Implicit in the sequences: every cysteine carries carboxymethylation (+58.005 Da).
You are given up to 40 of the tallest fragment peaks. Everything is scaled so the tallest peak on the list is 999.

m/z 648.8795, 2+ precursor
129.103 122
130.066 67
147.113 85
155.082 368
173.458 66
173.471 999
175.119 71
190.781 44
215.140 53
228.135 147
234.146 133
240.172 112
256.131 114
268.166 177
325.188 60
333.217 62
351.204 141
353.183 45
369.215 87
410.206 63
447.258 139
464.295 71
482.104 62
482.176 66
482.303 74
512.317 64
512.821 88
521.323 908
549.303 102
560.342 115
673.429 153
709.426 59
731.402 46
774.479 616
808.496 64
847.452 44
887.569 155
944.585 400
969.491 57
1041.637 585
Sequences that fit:
1. [Formyl]-NIPGITLLNVSK - very likely, 85%
Mods: formylation on the N-terminus; Theoretical neutral mass: 1295.7449 Da; Intensity explained: 69%; Bond coverage: 10 of 11; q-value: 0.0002; Taxon: Homo sapiens; Precursor neutral mass: 1295.744 Da; Stretches of unproven order: N1-I2
Labelled peaks: 129.103 y1-H2O; 147.113 y1; 155.082 int(PG); 215.140 int(IT); 228.135 a2; 234.146 y2; 256.131 b2; 268.166 int(IPG); 325.188 a3; 333.217 y3; 353.183 b3; 369.215 int(PGIT); 410.206 b4; 447.258 y4; 482.303 int(PGITL); 512.317 y10-H2O^2; 521.323 y10^2; 560.342 y5; 673.429 y6; 774.479 y7; 887.569 y8; 944.585 y9; 1041.637 y10

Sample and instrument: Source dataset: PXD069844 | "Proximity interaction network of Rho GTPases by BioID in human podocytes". Organism(s): Homo sapiens. Recorded for this sample: material: immortalized podocytes, streptavidin pulldown; treatment: BioID bait Cdc42; genotype: wild type. Digestion protease: trypsin. Data were collected on Orbitrap Fusion.